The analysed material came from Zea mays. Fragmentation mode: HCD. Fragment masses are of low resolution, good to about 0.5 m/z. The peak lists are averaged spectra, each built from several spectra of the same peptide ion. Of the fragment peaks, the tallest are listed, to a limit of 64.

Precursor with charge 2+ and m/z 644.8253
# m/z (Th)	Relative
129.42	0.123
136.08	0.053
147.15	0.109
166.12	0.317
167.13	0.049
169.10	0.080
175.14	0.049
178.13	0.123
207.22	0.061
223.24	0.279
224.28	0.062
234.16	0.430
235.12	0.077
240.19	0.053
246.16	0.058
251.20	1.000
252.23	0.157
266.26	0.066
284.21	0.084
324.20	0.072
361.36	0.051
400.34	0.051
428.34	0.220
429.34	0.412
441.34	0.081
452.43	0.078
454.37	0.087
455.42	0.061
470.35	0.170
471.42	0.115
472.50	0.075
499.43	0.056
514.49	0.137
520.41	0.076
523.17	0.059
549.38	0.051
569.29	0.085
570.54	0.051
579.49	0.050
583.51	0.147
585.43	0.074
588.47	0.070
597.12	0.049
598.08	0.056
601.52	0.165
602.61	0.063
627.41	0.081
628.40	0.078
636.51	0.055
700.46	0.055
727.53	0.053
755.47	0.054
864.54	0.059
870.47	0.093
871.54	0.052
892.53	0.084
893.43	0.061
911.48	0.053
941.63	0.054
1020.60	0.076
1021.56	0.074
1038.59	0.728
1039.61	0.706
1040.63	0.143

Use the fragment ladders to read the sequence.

The precursor ion at m/z 644.8253 carries charge 2+, so its neutral mass is 1287.636 Da.

y series, read from the C-terminus, starting from water plus a proton (19.018):
y1 147.15: +128.13 = K/Q
y2 284.21: +137.06 = H
y3 470.35: +186.14 = W
y4 585.43: +115.08 = D
y5 700.46: +115.03 = D
y7 870.47: +170.01 = a gap that could be A + V, or G + L/I
y8 941.63: +71.16 = A
y9 1038.59: +96.96 = P
Delta mass, final y ion to intact peptide (MH+): 250.05 = a gap that could be C + F, or C + M(+15.99), or H + L/I, or S + Y

From these steps alone: [250.05]PA[170.01]DDWH(K/Q).

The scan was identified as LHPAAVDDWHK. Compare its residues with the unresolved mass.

LH accounts for the 250.05 gap (calc. 250.143).
AV accounts for the 170.01 gap (calc. 170.106).
Total: 1287.636 Da calculated, 1287.636 Da from the precursor.

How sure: 99%
Interpreted peaks: 147.15 -> y1, 284.21 -> y2, 470.35 -> y3, 585.43 -> y4, 700.46 -> y5, 400.34 -> y6++, 870.47 -> y7, 941.63 -> y8, 1038.59 -> y9, 588.47 -> y10++, 251.20 -> b2, 266.26 -> y2-H2O, 1020.60 -> y9-H2O, 223.24 -> a2, 871.54 -> y7 13C